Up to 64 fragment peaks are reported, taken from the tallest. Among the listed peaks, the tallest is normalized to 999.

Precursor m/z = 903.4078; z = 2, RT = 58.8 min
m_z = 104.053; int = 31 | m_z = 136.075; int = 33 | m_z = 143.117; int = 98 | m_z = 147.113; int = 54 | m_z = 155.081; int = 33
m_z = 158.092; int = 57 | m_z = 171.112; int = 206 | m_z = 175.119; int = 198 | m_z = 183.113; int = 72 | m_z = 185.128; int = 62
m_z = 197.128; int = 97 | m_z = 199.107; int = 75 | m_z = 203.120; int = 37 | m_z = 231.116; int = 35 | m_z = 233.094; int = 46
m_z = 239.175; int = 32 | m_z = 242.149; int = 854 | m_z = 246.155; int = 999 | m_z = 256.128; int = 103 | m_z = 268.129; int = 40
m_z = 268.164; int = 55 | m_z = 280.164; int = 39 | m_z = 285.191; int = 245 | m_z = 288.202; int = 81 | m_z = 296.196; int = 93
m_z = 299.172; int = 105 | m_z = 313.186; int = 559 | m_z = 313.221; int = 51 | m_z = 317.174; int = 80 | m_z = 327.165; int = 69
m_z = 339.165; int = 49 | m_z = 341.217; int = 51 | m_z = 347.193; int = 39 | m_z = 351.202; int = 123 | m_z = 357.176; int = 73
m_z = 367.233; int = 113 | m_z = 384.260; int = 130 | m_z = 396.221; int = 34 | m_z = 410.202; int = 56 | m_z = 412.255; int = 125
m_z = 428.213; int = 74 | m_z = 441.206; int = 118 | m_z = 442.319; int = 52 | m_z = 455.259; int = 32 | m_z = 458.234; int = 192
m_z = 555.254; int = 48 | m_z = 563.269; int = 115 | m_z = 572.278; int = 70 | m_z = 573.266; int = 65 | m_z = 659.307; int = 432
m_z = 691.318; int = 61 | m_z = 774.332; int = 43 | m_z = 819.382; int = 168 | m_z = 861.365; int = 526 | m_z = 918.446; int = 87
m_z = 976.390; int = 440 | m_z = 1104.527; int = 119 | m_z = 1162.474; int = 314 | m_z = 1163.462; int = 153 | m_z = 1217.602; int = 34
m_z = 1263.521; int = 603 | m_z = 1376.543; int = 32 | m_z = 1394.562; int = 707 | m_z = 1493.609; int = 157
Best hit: AGLAVMTWDSDSNPDAR (confidence 99%)
Formula: C75H116N22O28S; Monoisotopic mass: 1804.8050 Da; Matched intensity: 74%; Bonds covered: 13 of 16; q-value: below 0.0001; Neutral mass: 1804.801 Da
What each peak is:
m_z = 104.053; int = 31; annotation = Imm-M | m_z = 136.075; int = 33; annotation = ? | m_z = 143.117; int = 98; annotation = int GL-CO | m_z = 147.113; int = 54; annotation = ? | m_z = 155.081; int = 33; annotation = ?
m_z = 158.092; int = 57; annotation = y1-NH3 | m_z = 171.112; int = 206; annotation = int GL | m_z = 175.119; int = 198; annotation = y1 | m_z = 183.113; int = 72; annotation = ? | m_z = 185.128; int = 62; annotation = int LA
m_z = 197.128; int = 97; annotation = ? | m_z = 199.107; int = 75; annotation = ? | m_z = 203.120; int = 37; annotation = int VM-CO | m_z = 231.116; int = 35; annotation = int VM | m_z = 233.094; int = 46; annotation = int MT
m_z = 239.175; int = 32; annotation = ? | m_z = 242.149; int = 854; annotation = b3 | m_z = 246.155; int = 999; annotation = y2 | m_z = 256.128; int = 103; annotation = ? | m_z = 268.129; int = 40; annotation = ?
m_z = 268.164; int = 55; annotation = ? | m_z = 280.164; int = 39; annotation = ? | m_z = 285.191; int = 245; annotation = a4 | m_z = 288.202; int = 81; annotation = ? | m_z = 296.196; int = 93; annotation = ?
m_z = 299.172; int = 105; annotation = ? | m_z = 313.186; int = 559; annotation = b4 | m_z = 313.221; int = 51; annotation = ? | m_z = 317.174; int = 80; annotation = ? | m_z = 327.165; int = 69; annotation = ?
m_z = 339.165; int = 49; annotation = ? | m_z = 341.217; int = 51; annotation = int GLAV | m_z = 347.193; int = 39; annotation = ? | m_z = 351.202; int = 123; annotation = ? | m_z = 357.176; int = 73; annotation = ?
m_z = 367.233; int = 113; annotation = ? | m_z = 384.260; int = 130; annotation = a5 | m_z = 396.221; int = 34; annotation = ? | m_z = 410.202; int = 56; annotation = ? | m_z = 412.255; int = 125; annotation = b5
m_z = 428.213; int = 74; annotation = ? | m_z = 441.206; int = 118; annotation = y4-NH3 | m_z = 442.319; int = 52; annotation = ? | m_z = 455.259; int = 32; annotation = ? | m_z = 458.234; int = 192; annotation = y4
m_z = 555.254; int = 48; annotation = y5-NH3 | m_z = 563.269; int = 115; annotation = ? | m_z = 572.278; int = 70; annotation = y5 | m_z = 573.266; int = 65; annotation = ? | m_z = 659.307; int = 432; annotation = y6
m_z = 691.318; int = 61; annotation = ? | m_z = 774.332; int = 43; annotation = y7 | m_z = 819.382; int = 168; annotation = ? | m_z = 861.365; int = 526; annotation = y8 | m_z = 918.446; int = 87; annotation = ?
m_z = 976.390; int = 440; annotation = y9 | m_z = 1104.527; int = 119; annotation = ? | m_z = 1162.474; int = 314; annotation = y10 | m_z = 1163.462; int = 153; annotation = ? | m_z = 1217.602; int = 34; annotation = ?
m_z = 1263.521; int = 603; annotation = y11 | m_z = 1376.543; int = 32; annotation = y12-H2O | m_z = 1394.562; int = 707; annotation = y12 | m_z = 1493.609; int = 157; annotation = y13

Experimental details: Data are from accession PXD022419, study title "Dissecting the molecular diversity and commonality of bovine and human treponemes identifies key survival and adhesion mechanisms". Sample conditions: material: cell pellet. Digest: trypsin. Instrument used: Q Exactive.